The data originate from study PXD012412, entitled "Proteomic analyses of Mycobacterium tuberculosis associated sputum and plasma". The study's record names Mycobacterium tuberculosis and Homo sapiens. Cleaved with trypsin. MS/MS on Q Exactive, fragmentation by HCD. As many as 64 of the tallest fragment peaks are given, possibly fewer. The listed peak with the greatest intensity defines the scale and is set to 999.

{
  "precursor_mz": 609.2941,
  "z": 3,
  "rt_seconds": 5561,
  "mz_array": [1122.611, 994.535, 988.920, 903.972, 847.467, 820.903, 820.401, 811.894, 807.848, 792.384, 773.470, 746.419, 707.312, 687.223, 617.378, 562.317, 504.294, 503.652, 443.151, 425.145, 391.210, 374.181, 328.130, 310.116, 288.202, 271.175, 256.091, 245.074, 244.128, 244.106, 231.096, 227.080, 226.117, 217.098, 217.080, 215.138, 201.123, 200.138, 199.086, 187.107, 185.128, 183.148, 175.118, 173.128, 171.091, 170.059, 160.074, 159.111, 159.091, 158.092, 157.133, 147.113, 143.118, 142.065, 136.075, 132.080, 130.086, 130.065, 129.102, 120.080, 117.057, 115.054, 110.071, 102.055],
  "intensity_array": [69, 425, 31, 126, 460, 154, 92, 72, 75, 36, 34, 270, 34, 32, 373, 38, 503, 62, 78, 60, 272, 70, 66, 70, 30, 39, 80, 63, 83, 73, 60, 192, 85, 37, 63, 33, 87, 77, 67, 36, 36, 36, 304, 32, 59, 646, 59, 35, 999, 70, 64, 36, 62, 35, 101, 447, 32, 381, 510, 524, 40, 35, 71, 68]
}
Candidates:
1) WGTDEDKFTEILCLR (high, 99%)
Modified residues: none | Precursor mass error: -6.1 ppm | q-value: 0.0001 | Source protein: Annexin A3 (ANXA3, P12429) | Position in protein: 190-204 | Species: Homo sapiens | Residues whose order the peaks leave open: T3-K7
Fragment assignments:
- immonium E, 102.055
- immonium F, 120.080
- y1-NH3, 158.092
- immonium W, 159.091
- y1, 175.118
- internal-TD, 217.080
- internal-LC, 217.098
- internal-TE, 231.096
- b2, 244.106
- internal-DK, 244.128
- internal-DE, 245.074
- y2-NH3, 271.175
- y2, 288.202
- y3-NH3, 374.181
- y3, 391.210
- y4, 504.294
- y5, 617.378
- y6, 746.419
- y14-NH3 2+, 811.894
- y14 2+, 820.401
- y14 2+ M+1, 820.903
- y7, 847.467
- y8, 994.535